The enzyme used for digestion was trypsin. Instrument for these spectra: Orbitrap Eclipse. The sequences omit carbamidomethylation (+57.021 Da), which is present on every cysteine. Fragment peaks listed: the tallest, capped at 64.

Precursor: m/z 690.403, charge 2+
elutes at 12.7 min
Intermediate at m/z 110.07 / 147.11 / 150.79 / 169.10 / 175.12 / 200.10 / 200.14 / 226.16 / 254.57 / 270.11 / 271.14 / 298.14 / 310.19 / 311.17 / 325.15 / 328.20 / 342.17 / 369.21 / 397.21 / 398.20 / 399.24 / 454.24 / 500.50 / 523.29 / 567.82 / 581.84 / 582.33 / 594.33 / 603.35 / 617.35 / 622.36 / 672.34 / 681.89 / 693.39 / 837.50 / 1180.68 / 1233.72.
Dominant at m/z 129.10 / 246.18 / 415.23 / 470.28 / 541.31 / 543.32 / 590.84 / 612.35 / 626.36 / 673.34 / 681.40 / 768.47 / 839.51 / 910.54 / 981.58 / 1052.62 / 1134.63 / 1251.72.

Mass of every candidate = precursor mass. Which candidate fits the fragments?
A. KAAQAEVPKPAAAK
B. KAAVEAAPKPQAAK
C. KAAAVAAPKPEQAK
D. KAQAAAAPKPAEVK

Final answer: D, KAQAAAAPKPAEVK. In terms of matched b and y ions, the counts are 12 for A, 8 for B, 9 for C and 22 for D.

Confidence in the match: very high
Fragment ions:
y7 768.47
y5 543.32
b7 612.35
y10 981.58
y9 910.54
y13 2+ 626.36
y8 839.51
y11 1052.62
y1-H2O 129.10
y13 1251.72
b6 541.31
p-H2O 2+ 681.40
y12 2+ 590.84
b12 1134.63
y2 246.18
b5 470.28
int PKPAEV 622.36
b4 399.24
int PK 226.16
y12-H2O 2+ 581.84
b9 837.50
b12 2+ 567.82
p-NH3 2+ 681.89
b13 2+ 617.35
y12-NH3 2+ 582.33
int AQA 271.14
int PKPAE 523.29
int PAE 298.14
y1 147.11
b2 200.14
y12 1180.68
b3-NH3 311.17
b3 328.20
int AQ 200.10
int PAEV 397.21
b13 1233.72
int AP 169.10
b3-H2O 310.19